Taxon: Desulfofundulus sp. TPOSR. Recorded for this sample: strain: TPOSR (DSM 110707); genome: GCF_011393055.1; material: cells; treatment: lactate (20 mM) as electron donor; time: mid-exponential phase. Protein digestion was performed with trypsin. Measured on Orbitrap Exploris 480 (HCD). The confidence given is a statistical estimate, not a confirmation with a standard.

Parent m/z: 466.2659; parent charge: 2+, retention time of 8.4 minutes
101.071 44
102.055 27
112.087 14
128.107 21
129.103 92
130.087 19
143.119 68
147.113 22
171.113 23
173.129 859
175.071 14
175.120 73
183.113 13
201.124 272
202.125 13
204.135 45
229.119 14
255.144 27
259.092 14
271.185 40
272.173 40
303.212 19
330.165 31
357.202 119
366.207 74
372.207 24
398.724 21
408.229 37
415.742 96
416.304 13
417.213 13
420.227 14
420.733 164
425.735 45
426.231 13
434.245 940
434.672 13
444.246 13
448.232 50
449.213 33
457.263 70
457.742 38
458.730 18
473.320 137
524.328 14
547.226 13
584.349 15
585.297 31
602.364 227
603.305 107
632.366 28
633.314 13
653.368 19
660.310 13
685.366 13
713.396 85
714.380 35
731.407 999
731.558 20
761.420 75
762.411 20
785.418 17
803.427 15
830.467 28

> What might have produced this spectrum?
TVEEGLRK [99%]

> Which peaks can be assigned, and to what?
102.055,Imm-E
112.087,Imm-R-17
129.103,y1-18
130.087,y1-17
143.119,int GL-28
147.113,y1
171.113,int GL
173.129,a2
183.113,b2-18
201.124,b2
202.125,b2 isotope
229.119,int VE
259.092,int EE
303.212,y2
330.165,b3
357.202,y6-18(2+)
366.207,y6(2+)
415.742,y7(2+)
416.304,y3
457.263,parent-18(2+)
473.320,y4
584.349,y5-18
602.364,y5
713.396,y6-18
714.380,y6-17
731.407,y6
785.418,b7

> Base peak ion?
The signal at m/z 731.407 corresponds to y6, namely the last 6 residues (EEGLRK), charge 1+.

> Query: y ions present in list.
y1, y2, y3, y4, y5, y6 and y7.

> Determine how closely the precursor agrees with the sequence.
Calculated m/z: 466.2640; error: +4.1 ppm.